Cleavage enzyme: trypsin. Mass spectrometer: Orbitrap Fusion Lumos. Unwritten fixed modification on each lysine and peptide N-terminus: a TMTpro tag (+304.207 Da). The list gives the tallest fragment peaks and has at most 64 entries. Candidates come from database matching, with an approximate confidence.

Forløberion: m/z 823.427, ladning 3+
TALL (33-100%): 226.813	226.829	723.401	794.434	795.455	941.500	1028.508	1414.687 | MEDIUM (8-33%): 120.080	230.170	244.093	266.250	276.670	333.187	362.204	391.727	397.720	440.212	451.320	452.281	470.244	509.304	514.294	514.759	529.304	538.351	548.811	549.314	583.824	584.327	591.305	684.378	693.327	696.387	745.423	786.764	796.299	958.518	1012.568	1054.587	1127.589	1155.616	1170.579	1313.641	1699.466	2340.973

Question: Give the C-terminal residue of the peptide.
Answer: The residue is arginine (R).

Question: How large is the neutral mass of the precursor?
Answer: First m/z − 1.00728, then × 3: 2467.259 Da.

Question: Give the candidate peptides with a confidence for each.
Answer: FGVDAFITGEVSEQTIHSAR (almost certain)

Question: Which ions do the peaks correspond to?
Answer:
333.187,y3
470.244,y4
684.378,y6
1028.508,y9
514.759,y9^2
1313.641,y12
1414.687,y13
452.281,b1
509.304,b2
723.401,b4
794.434,b5
941.500,b6
1054.587,b7
397.720,y7-H2O^2
362.204,int FIT
120.080,Imm-F